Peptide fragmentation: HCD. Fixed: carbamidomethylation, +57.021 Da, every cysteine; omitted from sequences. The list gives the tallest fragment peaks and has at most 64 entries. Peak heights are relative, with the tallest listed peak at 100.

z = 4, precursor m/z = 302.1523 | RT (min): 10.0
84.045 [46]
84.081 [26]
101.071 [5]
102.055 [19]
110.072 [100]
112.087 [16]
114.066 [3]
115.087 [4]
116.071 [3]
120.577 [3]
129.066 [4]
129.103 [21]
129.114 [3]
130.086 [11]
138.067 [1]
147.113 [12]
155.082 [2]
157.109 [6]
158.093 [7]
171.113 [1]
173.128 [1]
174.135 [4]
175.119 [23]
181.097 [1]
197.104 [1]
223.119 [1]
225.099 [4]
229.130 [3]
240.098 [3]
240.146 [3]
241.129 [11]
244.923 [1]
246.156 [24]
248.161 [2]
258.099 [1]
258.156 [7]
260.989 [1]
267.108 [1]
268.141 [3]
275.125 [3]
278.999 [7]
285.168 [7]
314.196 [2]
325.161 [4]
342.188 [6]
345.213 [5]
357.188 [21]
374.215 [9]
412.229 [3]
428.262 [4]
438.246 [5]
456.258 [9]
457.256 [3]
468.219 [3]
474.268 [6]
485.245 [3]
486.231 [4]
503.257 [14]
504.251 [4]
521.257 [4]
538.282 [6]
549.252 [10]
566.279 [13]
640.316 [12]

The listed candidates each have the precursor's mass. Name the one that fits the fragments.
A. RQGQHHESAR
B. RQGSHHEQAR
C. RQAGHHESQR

B
Match counts for b and y ions: 4 for A, 8 for B and 2 for C.

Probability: 99%
Annotation: 84.045 = imm. E-H2O | 101.071 = imm. Q | 102.055 = imm. E | 110.072 = imm. H | 112.087 = imm. R-NH3 | 129.114 = a1 | 157.109 = y1-H2O | 158.093 = y1-NH3 | 175.119 = y1 | 197.104 = SH-CO internal | 225.099 = SH internal | 229.130 = y2-NH3 | 246.156 = y2 | 267.108 = HE internal | 268.141 = b2-NH3 | 275.125 = HH internal | 285.168 = b2 | 314.196 = a3 | 325.161 = b3-NH3 | 342.188 = b3 | 357.188 = y3-NH3 | 374.215 = y3 | 485.245 = y4-H2O | 486.231 = y4-NH3 | 503.257 = y4 | 538.282 = a5 | 549.252 = b5-NH3 | 566.279 = b5 | 640.316 = y5